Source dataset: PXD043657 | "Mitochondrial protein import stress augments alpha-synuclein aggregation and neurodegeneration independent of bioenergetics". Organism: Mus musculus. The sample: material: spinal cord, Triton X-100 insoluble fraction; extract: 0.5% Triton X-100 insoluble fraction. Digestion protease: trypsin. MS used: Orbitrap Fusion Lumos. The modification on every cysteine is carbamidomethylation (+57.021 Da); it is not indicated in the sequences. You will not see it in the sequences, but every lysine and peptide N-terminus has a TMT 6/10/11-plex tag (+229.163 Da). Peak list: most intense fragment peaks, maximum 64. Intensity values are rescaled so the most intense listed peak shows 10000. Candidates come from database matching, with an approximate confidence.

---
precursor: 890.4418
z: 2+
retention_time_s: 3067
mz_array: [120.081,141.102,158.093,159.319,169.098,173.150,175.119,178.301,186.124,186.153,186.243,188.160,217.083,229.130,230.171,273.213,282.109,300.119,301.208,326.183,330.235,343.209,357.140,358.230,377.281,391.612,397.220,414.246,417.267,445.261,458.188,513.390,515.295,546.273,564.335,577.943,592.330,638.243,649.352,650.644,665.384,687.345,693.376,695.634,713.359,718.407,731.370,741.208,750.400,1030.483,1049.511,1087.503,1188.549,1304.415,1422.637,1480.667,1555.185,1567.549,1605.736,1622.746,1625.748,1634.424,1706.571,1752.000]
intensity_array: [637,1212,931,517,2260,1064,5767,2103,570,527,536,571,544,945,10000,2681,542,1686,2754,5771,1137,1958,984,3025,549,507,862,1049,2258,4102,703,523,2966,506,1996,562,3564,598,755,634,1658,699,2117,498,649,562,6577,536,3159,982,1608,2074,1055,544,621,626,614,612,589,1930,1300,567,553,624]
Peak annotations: {"175.12": "y1", "343.21": "y3", "414.25": "y4", "515.30": "y5", "731.37": "y7", "1030.48": "y10", "1087.50": "y11", "1188.55": "y12", "301.21": "b1", "358.23": "b2", "445.26": "b3", "592.33": "b4", "693.38": "b5", "750.40": "b6", "1049.51": "b9", "158.09": "y1-NH3", "229.13": "y2-NH3", "326.18": "y3-NH3", "397.22": "y4-NH3", "713.36": "y7-H2O", "273.21": "a1", "330.24": "a2", "417.27": "a3", "564.34": "a4", "665.38": "a5", "141.10": "internal-AP-CO", "169.10": "internal-AP", "217.08": "internal-SE", "282.11": "internal-PSD-H2O", "300.12": "internal-PSD", "357.14": "internal-GPSD", "120.08": "imm(F)", "230.17": "tag ion"}
Candidates, best first:
#1 AGSFTGPSDSETAPAR, probability 99%
Elemental formula: C72[13C]4H119N20[15N]O28
Error: +2.9 ppm
Cleavages seen: 11 of 15
Neutral mass: 1778.869 Da
Order not fixed by the main ion series: P7-D9, S10-E11, P14-A15